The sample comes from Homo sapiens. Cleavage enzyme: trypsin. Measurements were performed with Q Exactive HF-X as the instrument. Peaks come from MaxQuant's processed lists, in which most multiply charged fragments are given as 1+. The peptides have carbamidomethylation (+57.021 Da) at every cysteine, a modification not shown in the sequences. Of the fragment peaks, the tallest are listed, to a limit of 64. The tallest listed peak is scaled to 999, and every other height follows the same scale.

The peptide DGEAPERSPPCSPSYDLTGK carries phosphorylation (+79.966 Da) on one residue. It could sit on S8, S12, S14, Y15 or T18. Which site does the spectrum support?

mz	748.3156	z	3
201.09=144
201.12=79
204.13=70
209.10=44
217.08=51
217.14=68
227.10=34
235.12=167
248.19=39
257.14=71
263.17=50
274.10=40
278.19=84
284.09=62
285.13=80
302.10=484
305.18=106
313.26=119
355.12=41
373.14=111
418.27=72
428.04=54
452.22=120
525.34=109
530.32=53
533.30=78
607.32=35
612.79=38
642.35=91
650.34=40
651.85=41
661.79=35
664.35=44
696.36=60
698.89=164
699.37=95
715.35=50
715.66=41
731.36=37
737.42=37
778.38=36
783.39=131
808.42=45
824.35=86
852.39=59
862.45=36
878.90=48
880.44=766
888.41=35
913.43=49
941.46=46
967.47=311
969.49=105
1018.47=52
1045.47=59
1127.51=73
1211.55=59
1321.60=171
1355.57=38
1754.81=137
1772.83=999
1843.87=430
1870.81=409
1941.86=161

The peptide is DGEAPERS[+79.9663]PPCSPSYDLTGK; the site is S8. The assignment to S8 agrees with y9 at 967.47, y10 at 1127.51 and y12 at 1321.60, while the assignment to S12 does not. The evidence from y8 at 880.44, y9 at 967.47 and y12 at 1321.60 fits S8 and not S14. The ions y8 at 880.44, y9 at 967.47 and y12 at 1321.60 fit S8 and not Y15.

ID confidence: firm
Annotated peaks:
mz,ion
201.09,internal EA
201.12,y4-NH3^2
204.13,y2
227.10,internal PE
274.10,a3
284.09,b3-H2O
302.10,b3
305.18,y3
355.12,b4-H2O
373.14,b4
418.27,y4
533.30,y5
612.79,y11^2
696.36,y6
715.66,parent-H3PO4^3
783.39,y7
824.35,b8-H3PO4
880.44,y8
967.47,y9
1018.47,b10-H3PO4
1127.51,y10
1321.60,y12
1772.83,y16-H3PO4
1843.87,y17-H3PO4
1870.81,y16
1941.86,y17